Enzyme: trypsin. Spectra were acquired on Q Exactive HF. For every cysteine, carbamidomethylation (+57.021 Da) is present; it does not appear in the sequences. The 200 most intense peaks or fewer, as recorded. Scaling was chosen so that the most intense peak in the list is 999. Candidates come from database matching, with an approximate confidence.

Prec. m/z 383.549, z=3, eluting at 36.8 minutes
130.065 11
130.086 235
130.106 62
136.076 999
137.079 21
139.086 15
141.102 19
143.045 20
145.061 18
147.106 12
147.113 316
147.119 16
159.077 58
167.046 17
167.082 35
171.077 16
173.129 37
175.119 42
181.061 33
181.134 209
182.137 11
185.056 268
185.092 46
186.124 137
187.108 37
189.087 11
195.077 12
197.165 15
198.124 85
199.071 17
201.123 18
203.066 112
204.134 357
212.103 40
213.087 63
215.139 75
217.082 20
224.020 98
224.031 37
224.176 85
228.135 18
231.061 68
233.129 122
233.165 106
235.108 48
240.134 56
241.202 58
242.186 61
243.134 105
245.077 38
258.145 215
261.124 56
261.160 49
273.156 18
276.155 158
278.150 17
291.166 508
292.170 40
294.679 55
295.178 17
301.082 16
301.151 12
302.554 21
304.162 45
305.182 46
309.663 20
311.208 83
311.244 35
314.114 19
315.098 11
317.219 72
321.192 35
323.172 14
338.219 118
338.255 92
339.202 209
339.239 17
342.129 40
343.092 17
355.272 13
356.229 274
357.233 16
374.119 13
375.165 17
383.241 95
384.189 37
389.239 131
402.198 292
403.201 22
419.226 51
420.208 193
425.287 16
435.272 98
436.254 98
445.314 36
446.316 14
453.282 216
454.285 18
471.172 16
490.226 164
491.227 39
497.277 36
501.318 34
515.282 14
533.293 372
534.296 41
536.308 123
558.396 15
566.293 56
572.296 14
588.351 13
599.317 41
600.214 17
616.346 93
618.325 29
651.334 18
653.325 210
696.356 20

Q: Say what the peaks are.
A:
y1 +K: 147.113
y2 +G: 204.134
y3 +S: 291.166
y4 +E: 420.208
y5 +L: 533.293
y6 +Y: 696.356
b2 +KL: 242.186
b3 +N: 356.229
b4 +P: 453.282
b5 +Y: 616.346
y1-NH3: 130.086
y2-H2O: 186.124
y2-NH3: 187.108
y3-H2O: 273.156
y4-H2O: 402.198
y5-H2O: 515.282
y5-H2O(2+): 258.145
b2-H2O: 224.176
b3-H2O: 338.219
b3-NH3: 339.202
b4-H2O: 435.272
b4-NH3: 436.254
b5-NH3: 599.317
a4: 425.287
a5: 588.351
SG internal: 145.061
ES-CO internal: 189.087
ES-H2O internal: 199.071
NP internal: 212.103
LE-CO internal: 215.139
ES internal: 217.082
LN internal: 228.135
PY-CO internal: 233.129
LE internal: 243.134
PY internal: 261.124
NPY internal: 375.165
imm(Y): 136.076
imm(Y) iso1: 137.079
y3 iso1: 292.170
b3 iso1: 357.233
y4-H2O iso1: 403.201
b4 iso1: 454.285
y5 iso1: 534.296

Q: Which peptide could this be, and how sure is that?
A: KLNPYLESGK
Confidence: very high

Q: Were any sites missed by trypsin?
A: No cut occurred after K1, so the count is 1.